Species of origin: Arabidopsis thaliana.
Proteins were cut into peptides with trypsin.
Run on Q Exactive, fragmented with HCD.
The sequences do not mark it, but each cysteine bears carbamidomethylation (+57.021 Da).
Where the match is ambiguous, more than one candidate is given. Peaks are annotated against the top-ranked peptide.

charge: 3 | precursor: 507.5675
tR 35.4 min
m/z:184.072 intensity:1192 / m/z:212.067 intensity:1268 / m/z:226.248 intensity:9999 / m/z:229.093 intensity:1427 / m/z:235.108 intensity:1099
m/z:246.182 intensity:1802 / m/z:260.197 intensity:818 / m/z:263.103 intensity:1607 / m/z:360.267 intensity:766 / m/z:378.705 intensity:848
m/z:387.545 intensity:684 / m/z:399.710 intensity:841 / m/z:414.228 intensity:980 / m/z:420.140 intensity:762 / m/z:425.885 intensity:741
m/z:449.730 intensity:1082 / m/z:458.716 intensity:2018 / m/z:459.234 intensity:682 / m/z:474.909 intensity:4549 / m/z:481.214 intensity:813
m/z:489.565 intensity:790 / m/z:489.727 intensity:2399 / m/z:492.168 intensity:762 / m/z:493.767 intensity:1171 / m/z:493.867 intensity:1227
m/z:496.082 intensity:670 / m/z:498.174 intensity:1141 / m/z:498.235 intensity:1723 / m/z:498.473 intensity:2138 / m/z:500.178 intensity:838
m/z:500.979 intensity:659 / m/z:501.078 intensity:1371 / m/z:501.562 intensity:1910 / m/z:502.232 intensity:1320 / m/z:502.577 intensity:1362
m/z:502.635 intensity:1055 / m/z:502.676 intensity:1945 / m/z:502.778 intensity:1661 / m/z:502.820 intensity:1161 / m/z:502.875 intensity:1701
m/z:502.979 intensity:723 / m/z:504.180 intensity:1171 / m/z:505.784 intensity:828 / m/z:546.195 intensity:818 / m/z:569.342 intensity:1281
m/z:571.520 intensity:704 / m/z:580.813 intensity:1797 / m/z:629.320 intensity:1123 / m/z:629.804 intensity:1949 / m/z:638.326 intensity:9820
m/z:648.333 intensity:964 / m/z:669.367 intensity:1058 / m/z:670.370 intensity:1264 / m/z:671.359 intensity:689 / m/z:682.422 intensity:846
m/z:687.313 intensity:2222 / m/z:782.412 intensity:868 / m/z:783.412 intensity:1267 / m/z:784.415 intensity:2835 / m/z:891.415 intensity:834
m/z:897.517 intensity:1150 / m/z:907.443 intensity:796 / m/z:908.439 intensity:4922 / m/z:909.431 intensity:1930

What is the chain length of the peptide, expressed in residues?
13 residues.

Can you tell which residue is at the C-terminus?
Lysine, symbol K.

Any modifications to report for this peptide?
Yes, modified as follows: phosphorylation on S3.

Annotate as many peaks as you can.
y2 +LK at 260.197, y5 +AHT at 569.342, y6 +L at 682.422, y8 +SQ at 897.517, y11++ +S[Phospho]GH at 629.804, y12++ +D at 687.313, b2 +FD at 263.103, b7++ at 420.140, y11-H3PO4++ at 580.813, y12-H3PO4++ at 638.326, a2 at 235.108, precursor-H3PO4+++ at 474.909, precursor-H2O+++ at 501.562

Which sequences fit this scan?
FDS[Phospho]GHSQLAHTLK [85%]; or FDSGHS[Phospho]QLAHTLK [15%]
Positional isomers that this scan does not fully resolve.

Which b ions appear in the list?
b2 and b7.

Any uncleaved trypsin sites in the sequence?
None present.